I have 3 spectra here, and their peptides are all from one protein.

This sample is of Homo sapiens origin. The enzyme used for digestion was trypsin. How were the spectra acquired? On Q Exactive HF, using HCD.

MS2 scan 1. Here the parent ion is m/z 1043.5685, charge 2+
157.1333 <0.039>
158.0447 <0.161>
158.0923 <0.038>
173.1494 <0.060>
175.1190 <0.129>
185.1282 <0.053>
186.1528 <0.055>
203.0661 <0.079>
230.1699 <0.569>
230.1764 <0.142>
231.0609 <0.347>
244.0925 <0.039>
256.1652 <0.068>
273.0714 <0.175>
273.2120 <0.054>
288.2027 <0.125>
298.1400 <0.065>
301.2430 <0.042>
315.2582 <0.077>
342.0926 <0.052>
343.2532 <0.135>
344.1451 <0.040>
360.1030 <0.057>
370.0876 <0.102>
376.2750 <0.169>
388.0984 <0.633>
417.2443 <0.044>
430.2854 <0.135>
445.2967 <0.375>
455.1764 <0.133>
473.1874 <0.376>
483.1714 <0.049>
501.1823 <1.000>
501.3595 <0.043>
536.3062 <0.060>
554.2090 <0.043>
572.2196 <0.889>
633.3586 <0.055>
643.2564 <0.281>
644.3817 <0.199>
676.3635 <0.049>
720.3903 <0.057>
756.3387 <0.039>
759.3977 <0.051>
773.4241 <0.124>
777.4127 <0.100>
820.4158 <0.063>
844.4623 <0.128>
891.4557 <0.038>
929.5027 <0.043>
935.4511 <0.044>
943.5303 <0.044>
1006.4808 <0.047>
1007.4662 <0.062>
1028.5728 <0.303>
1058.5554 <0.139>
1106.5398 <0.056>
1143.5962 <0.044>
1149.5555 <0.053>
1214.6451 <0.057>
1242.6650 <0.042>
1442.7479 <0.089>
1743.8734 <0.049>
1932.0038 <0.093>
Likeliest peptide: [TMT6plex]-LSVDEAVDVGLVNEELR (secure, 99%)
Ion assignments: 158.0923 is y1-NH3; 175.1190 is y1; 230.1699 is cleaved tag; 288.2027 is y2; 315.2582 is a1; 343.2532 is b1; 344.1451 is VDE internal; 417.2443 is y3; 430.2854 is b2; 501.3595 is a3; 644.3817 is b4; 759.3977 is y6; 773.4241 is b5; 820.4158 is y15-NH3++; 844.4623 is b6; 929.5027 is y8; 943.5303 is b7; 1028.5728 is y9; 1058.5554 is b8; 1143.5962 is y10; 1214.6451 is b10; 1242.6650 is y11; 1442.7479 is y13; 1743.8734 is y16

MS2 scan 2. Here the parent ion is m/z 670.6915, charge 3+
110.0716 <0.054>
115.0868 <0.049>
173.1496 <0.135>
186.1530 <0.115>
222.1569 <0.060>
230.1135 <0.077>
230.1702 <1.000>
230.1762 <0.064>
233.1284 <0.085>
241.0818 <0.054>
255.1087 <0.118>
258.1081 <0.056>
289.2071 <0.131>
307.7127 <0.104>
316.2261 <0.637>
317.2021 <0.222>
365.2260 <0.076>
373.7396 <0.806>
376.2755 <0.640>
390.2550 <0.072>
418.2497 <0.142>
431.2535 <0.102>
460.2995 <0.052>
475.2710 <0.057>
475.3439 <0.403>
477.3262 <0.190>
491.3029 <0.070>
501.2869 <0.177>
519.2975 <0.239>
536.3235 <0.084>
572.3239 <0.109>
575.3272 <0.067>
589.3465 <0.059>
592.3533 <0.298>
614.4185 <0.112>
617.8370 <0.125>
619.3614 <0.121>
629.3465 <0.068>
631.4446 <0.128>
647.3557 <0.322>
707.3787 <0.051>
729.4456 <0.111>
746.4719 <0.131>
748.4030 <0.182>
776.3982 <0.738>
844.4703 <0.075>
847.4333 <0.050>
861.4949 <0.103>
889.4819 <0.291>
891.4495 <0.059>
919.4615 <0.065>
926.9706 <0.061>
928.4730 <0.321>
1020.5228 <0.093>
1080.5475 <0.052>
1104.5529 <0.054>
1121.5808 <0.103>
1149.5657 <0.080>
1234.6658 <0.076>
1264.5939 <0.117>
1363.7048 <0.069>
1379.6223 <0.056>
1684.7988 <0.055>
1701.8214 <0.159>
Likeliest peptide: [TMT6plex]-STTQELMEDDRVK[TMT6plex] (secure, 99%)
Ion assignments: 230.1135 is TQ internal; 230.1702 is cleaved tag; 258.1081 is QE internal; 289.2071 is a1; 307.7127 is y3-NH3++; 316.2261 is y3++; 317.2021 is b1; 365.2260 is y4-NH3++; 373.7396 is y4++; 376.2755 is y1; 390.2550 is a2; 418.2497 is b2; 431.2535 is y5++; 475.3439 is y2; 491.3029 is a3; 501.2869 is b3-H2O; 519.2975 is b3; 614.4185 is y3-NH3; 617.8370 is y8++; 619.3614 is a4; 629.3465 is b4-H2O; 631.4446 is y3; 647.3557 is b4; 729.4456 is y4-NH3; 746.4719 is y4; 748.4030 is a5; 776.3982 is b5; 844.4703 is y5-NH3; 847.4333 is y12++; 861.4949 is y5; 889.4819 is b6; 1020.5228 is b7; 1104.5529 is y7-NH3; 1121.5808 is y7; 1149.5657 is b8; 1234.6658 is y8; 1264.5939 is b9; 1363.7048 is y9; 1379.6223 is b10

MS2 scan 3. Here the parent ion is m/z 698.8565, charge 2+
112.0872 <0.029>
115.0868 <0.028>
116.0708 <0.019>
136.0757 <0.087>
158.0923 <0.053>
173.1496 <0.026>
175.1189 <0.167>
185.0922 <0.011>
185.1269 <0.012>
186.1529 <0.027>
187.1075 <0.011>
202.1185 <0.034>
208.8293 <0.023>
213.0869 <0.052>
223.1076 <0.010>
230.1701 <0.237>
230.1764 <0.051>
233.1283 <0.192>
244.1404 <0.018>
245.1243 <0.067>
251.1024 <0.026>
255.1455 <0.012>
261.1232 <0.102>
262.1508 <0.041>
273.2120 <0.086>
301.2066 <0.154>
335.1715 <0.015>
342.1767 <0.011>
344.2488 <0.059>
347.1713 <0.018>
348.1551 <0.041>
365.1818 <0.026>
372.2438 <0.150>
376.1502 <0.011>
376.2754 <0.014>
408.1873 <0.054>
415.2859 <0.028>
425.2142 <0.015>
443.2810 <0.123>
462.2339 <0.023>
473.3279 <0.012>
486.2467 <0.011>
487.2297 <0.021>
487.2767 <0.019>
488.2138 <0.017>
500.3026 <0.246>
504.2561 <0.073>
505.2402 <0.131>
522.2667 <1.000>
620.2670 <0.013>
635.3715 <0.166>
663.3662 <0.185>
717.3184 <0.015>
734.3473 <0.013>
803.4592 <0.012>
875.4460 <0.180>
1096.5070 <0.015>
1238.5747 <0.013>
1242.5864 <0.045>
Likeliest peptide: [TMT6plex]-AAAGYPDPYSR (secure, 99%)
Ion assignments: 112.0872 is immonium R-NH3; 136.0757 is immonium Y; 158.0923 is y1-NH3; 175.1189 is y1; 185.0922 is PD-CO internal; 213.0869 is PD internal; 223.1076 is YS-CO internal; 230.1701 is cleaved tag; 233.1283 is YP-CO internal; 244.1404 is y2-H2O; 245.1243 is y2-NH3; 251.1024 is YS internal; 261.1232 is YP internal; 262.1508 is y2; 273.2120 is a1; 301.2066 is b1; 344.2488 is a2; 348.1551 is PYS internal; 372.2438 is b2; 376.1502 is YPD internal; 408.1873 is y3-NH3; 415.2859 is a3; 425.2142 is y3; 443.2810 is b3; 500.3026 is b4; 504.2561 is y4-H2O; 505.2402 is y4-NH3; 522.2667 is y4; 620.2670 is y5-NH3; 635.3715 is a5; 663.3662 is b5; 717.3184 is y6-NH3; 734.3473 is y6; 875.4460 is b7; 1096.5070 is y10

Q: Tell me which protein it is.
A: Epiplakin (EPPK1, P58107).